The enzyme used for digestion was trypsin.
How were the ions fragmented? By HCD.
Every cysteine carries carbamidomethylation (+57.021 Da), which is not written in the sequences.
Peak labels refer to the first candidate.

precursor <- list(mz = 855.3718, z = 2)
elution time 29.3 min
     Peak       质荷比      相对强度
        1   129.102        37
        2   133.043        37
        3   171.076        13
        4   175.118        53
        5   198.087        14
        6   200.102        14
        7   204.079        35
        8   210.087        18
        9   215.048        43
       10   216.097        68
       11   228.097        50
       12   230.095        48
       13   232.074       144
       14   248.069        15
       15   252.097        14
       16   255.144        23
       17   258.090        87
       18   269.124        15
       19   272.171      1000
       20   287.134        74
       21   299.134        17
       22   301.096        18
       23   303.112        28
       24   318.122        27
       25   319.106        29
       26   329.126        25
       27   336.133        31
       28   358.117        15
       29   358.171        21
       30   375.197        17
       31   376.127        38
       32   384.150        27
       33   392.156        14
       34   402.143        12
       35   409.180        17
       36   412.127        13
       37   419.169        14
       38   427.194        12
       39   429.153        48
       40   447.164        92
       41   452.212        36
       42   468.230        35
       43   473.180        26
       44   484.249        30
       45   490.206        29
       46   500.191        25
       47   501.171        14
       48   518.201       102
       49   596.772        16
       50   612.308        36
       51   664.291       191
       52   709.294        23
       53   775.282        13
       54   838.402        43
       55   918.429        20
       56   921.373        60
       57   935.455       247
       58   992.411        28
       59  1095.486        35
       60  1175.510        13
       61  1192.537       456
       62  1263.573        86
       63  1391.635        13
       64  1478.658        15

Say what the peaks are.
immonium C(cam) (133.043) | y1 (175.118) | internal SQ-H2O (198.087) | internal QA (200.102) | a2 (204.079) | internal SQ (216.097) | internal PC-CO (230.095) | b2 (232.074) | internal CS (248.069) | y2-NH3 (255.144) | internal PC (258.090) | internal SQA-H2O (269.124) | y2 (272.171) | internal SQA (287.134) | b3-H2O (301.096) | b3 (319.106) | internal APC (329.126) | internal CSQ-H2O (358.117) | internal CSQ (376.127) | a4 (419.169) | b4-H2O (429.153) | b4 (447.164) | internal PPEQ (452.212) | y8++ (468.230) | y4 (484.249) | a5 (490.206) | b5-H2O (500.191) | b5-NH3 (501.171) | b5 (518.201) | y10++ (596.772) | y5 (612.308) | internal PPEQPD (664.291) | internal PCPPEQ (709.294) | b7 (775.282) | y7 (838.402) | y8-NH3 (918.429) | y8 (935.455) | y9 (1095.486) | y10-NH3 (1175.510) | y10 (1192.537) | y11 (1263.573) | y12 (1391.635) | y13 (1478.658)

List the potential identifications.
ACSQAPCPPEQPDPR 0.99